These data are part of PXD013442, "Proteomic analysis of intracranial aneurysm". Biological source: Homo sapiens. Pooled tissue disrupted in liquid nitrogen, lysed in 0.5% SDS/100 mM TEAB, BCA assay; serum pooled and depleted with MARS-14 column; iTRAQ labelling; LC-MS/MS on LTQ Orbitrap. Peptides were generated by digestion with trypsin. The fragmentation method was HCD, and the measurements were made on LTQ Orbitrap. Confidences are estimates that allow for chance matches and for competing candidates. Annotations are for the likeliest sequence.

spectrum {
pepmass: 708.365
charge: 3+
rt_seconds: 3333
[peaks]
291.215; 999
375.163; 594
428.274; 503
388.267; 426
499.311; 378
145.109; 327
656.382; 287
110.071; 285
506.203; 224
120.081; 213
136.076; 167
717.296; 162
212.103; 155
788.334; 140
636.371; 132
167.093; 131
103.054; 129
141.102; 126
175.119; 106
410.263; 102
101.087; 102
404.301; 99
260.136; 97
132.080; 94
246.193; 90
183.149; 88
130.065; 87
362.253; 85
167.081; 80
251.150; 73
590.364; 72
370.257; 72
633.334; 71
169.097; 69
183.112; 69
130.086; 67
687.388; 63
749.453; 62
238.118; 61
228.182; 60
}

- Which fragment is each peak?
  y1 +K(itraq4) 291.215 | y2 +H 428.274 | y3 +A 499.311 | y4 +H 636.371 | y5 +L 749.453 | b1 +(itraq4)-D 260.136 | b2 +D 375.163 | b3 +M 506.203 | b5 +PN 717.296 | b6 +A 788.334 | y2-18 410.263 | internal-PN 212.103 | internal-LH 251.150 | imm(H) 110.071 | cleaved tag 145.109

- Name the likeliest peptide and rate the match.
  (itraq4)-DDMPNALSALSDLHAHK(itraq4)
Certainty: very high, 99%

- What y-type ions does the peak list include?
  y1, y2, y3, y4 and y5.